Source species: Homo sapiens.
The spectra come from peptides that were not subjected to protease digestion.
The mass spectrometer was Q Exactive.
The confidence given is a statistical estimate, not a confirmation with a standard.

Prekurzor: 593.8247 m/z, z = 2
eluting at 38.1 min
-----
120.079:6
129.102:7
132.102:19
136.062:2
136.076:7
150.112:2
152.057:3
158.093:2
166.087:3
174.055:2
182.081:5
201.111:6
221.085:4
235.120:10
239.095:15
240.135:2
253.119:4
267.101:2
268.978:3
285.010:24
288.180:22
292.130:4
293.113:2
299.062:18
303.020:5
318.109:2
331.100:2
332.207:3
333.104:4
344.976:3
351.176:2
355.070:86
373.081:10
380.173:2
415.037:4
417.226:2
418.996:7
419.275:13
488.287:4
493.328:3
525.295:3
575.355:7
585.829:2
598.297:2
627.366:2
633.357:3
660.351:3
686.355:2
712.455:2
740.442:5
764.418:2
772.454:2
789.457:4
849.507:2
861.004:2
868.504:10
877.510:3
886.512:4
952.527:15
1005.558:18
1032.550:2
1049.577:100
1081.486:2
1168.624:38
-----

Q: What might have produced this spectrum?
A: {"HPYRPLLQY": "99%"}

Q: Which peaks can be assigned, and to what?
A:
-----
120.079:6 ?
129.102:7 ?
132.102:19 ?
136.062:2 ?
136.076:7 imm Y
150.112:2 ?
152.057:3 ?
158.093:2 ?
166.087:3 ?
174.055:2 ?
182.081:5 y(1)
201.111:6 ?
221.085:4 ?
235.120:10 b(2)
239.095:15 ?
240.135:2 ?
253.119:4 ?
267.101:2 ?
268.978:3 ?
285.010:24 ?
288.180:22 ?
292.130:4 y(2)-H2O
293.113:2 y(2)-NH3
299.062:18 ?
303.020:5 ?
318.109:2 ?
331.100:2 ?
332.207:3 ?
333.104:4 ?
344.976:3 ?
351.176:2 ?
355.070:86 ?
373.081:10 ?
380.173:2 b(3)-H2O
415.037:4 ?
417.226:2 internal-PYR
418.996:7 ?
419.275:13 ?
488.287:4 ?
493.328:3 ?
525.295:3 y(8)++
575.355:7 ?
585.829:2 ?
598.297:2 ?
627.366:2 ?
633.357:3 y(5)
660.351:3 ?
686.355:2 ?
712.455:2 ?
740.442:5 internal-PYRPLL
764.418:2 b(6)
772.454:2 ?
789.457:4 y(6)
849.507:2 a(7)
861.004:2 ?
868.504:10 ?
877.510:3 b(7)
886.512:4 ?
952.527:15 y(7)
1005.558:18 b(8)
1032.550:2 y(8)-NH3
1049.577:100 y(8)
1081.486:2 ?
1168.624:38 ?
-----

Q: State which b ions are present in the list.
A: b2, b6, b7 and b8.

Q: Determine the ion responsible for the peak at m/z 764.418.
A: The m/z 764.418 peak is b(6), meaning the first 6 residues (HPYRPL), charge 1+.

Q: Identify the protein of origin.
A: Cyclin-C (CCNC, P24863), residues 154 to 162.

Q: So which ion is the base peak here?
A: m/z 1049.577 is identified as y(8), representing the last 8 residues (PYRPLLQY), charge 1+.